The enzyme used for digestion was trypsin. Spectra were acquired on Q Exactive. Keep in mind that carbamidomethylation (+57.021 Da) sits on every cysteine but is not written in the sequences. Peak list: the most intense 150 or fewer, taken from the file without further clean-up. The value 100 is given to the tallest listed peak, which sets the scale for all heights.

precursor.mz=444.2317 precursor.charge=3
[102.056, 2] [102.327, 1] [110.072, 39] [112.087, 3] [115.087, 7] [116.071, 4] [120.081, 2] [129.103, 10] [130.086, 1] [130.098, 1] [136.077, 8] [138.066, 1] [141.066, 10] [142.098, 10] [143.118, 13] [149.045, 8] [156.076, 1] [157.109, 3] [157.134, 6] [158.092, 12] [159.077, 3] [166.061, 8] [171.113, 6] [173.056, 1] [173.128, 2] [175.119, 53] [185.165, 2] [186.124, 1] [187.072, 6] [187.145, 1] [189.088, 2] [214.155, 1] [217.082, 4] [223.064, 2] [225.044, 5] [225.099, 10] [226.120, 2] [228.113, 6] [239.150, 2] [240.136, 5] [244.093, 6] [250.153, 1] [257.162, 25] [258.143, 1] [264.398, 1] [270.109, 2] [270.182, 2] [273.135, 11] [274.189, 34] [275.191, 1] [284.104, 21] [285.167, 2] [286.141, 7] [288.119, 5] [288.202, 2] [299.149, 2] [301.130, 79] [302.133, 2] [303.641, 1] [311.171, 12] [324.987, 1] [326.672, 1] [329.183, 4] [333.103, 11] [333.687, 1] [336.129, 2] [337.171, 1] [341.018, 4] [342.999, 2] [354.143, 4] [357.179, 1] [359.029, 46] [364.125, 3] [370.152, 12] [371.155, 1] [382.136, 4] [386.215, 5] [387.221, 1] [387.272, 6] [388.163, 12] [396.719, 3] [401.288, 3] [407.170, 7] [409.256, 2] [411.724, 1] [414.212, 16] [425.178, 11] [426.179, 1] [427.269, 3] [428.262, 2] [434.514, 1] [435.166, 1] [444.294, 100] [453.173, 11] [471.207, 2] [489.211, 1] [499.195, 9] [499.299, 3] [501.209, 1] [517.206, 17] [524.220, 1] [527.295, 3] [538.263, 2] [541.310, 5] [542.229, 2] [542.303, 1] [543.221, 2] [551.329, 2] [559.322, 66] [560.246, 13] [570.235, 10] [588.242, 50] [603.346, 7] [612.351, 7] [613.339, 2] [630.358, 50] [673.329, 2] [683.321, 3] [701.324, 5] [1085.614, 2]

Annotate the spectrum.
175.119  y1+ +R
274.189  y2+ +V
387.272  y3+ +I
559.322  y5+ +DG
630.358  y6+ +A
301.130  b2+ +YH
388.163  b3+ +S
517.206  b4+ +E
588.242  b5+ +A
701.324  b6+ +I
157.109  y1-H2O+
158.092  y1-NH3+
257.162  y2-NH3+
427.269  y4-NH3+
541.310  y5-H2O+
612.351  y6-H2O+
370.152  b3-H2O+
499.195  b4-H2O+
570.235  b5-H2O+
683.321  b6-H2O+
273.135  a2+
489.211  a4+
560.246  a5+
673.329  a6+
143.118  internal GI-CO
159.077  internal AD-CO
171.113  internal GI
173.056  internal DG
187.072  internal AD
189.088  internal SE-CO
217.082  internal SE
225.099  internal HS
244.093  internal ADG
270.109  internal SEA-H2O
270.182  internal GIV
286.141  internal DGI
288.119  internal SEA
336.129  internal HSE-H2O
354.143  internal HSE
357.179  internal IADG
425.178  internal HSEA
102.056  imm. E
110.072  imm. H
112.087  imm. R-NH3
136.077  imm. Y
275.191  y2+ iso1
302.133  b2+ iso1
371.155  b3-H2O+ iso1
426.179  internal HSEA iso1

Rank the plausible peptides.
1) YHSEAIADGIVR: 0.99
Further peaks fit a co-eluting peptide: RQEILNATDKSDIIR, 4+, precursor 443.75. Ions: b2+ 285.167, y2+ 288.202, y3+ 401.288, b3+ 414.212, b4+ 527.295, y5+ 603.346